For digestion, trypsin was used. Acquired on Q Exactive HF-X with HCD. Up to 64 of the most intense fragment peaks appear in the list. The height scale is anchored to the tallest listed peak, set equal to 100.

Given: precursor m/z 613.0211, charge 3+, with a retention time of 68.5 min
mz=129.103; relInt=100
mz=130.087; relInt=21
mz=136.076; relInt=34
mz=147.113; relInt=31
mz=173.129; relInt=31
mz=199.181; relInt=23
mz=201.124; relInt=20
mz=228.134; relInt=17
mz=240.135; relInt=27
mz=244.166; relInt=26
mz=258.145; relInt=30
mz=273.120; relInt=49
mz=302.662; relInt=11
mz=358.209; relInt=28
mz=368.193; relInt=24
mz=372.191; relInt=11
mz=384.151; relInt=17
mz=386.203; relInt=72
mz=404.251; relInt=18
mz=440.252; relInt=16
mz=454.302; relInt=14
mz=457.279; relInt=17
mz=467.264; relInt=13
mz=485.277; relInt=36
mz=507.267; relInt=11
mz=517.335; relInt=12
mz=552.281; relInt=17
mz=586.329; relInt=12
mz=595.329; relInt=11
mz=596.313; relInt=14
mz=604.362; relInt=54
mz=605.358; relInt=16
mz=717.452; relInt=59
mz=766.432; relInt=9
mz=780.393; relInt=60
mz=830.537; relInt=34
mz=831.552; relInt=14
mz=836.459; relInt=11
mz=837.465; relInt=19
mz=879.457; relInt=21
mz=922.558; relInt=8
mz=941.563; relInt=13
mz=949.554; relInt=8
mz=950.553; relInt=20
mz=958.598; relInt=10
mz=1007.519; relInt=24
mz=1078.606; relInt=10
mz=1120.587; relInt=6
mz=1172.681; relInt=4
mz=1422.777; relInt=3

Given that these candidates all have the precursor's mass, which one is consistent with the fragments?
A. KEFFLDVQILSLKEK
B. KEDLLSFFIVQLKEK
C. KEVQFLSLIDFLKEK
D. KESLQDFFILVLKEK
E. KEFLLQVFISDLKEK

A, that is, KEFFLDVQILSLKEK. Matched b and y ions per candidate: 13 for A, 4 for B, 5 for C, 5 for D and 5 for E.

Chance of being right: 0.99
Explained peaks: 129.103: y1-H2O, 130.087: y1-NH3, 147.113: y1, 240.135: b2-H2O, 258.145: b2, 404.251: y3, 454.302: int VQIL, 517.335: y4, 552.281: b4, 604.362: y5, 717.452: y6, 780.393: b6, 830.537: y7, 837.465: b14-NH3(2+), 879.457: b7, 941.563: y8-NH3, 958.598: y8, 1007.519: b8, 1172.681: y10